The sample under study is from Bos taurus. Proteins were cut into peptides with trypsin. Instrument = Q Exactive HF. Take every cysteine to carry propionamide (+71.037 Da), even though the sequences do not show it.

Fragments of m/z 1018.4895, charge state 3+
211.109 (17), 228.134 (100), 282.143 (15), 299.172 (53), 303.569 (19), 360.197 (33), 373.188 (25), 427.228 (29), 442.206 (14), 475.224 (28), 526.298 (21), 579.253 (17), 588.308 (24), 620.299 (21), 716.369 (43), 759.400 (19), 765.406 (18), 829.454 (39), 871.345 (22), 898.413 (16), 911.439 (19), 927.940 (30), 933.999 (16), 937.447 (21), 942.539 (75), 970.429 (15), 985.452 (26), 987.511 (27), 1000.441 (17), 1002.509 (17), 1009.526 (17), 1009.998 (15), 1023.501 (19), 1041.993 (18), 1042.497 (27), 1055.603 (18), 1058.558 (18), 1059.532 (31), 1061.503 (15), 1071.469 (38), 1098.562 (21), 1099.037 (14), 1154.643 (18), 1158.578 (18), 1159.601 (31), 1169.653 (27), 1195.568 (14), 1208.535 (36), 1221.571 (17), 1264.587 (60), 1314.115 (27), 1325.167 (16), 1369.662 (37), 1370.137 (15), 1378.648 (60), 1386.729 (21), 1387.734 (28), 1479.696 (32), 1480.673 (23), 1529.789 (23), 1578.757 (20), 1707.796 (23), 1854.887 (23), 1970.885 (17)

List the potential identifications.
NLAQVSMNLLDFEVTGLHTVYEETCR 0.90

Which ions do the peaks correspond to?
228.13 = b2 | 1264.59 = y21^2 | 1378.65 = y11 | 299.17 = b3 | 1071.47 = y8 | 1369.66 = y23-NH3^2 | 1208.54 = y9 | 1479.70 = y12 | 927.94 = y15^2 | 427.23 = b4 | 1042.50 = y17^2 M+1 | 1314.12 = y22^2 | 985.45 = y16^2 | 1854.89 = y15 | 1707.80 = y14 | 526.30 = b5 | 1578.76 = y13 | 1041.99 = y17^2 | 579.25 = y4 | 211.11 = b2-NH3 | 282.14 = b3-NH3 | 970.43 = y7